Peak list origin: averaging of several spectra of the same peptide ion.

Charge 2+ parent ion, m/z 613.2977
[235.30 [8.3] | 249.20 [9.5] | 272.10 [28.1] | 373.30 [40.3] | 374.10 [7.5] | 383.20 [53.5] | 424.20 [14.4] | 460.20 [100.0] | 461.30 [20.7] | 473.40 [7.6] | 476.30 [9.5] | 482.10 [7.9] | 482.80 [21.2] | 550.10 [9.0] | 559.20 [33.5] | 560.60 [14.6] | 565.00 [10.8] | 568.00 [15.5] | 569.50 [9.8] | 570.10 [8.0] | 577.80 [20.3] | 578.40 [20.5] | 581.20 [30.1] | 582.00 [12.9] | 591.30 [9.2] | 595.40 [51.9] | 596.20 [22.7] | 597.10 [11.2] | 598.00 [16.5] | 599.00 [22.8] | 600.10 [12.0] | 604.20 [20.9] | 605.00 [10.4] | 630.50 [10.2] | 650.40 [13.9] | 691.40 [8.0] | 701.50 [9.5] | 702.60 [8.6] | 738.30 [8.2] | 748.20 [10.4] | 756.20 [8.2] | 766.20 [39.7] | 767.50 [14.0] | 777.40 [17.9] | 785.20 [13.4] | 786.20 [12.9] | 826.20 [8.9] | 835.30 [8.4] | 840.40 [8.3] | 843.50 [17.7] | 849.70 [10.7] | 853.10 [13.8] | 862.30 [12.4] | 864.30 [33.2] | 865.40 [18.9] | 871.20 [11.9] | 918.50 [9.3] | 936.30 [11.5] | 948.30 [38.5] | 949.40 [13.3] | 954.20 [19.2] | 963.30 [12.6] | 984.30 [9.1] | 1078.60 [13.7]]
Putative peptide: FDVSM[Oxidation]AVSTPR
Confidence: 99%
Mods: oxidation on M5; Matched intensity: 40%; Bond coverage: 8 of 10; From protein: Dihydrolipoyllysine-residue succinyltransferase component of 2-oxoglutarate dehydrogenase complex (sucB, P0AFG6); Location: 267-277; Residues whose order the peaks leave open: M5-A6, P10-R11
Peak labels:
ion	m/z
y4	460.20
y3	373.30
b7	766.20
y5	559.20
y8	864.30
y2	272.10
parent-H2O²⁺	604.20
y4+i	461.30
b9	954.20
y8+i	865.40
y7	777.40
y10	1078.60
y9	963.30
b9-H2O	936.30
b7-H2O	748.20
b8-H2O	835.30
y9²⁺	482.10
y9-H2O²⁺	473.40
y3+i	374.10

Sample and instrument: The sample was taken from Escherichia coli. The data were collected using CID fragmentation. Fragment m/z values are accurate only to about 0.5.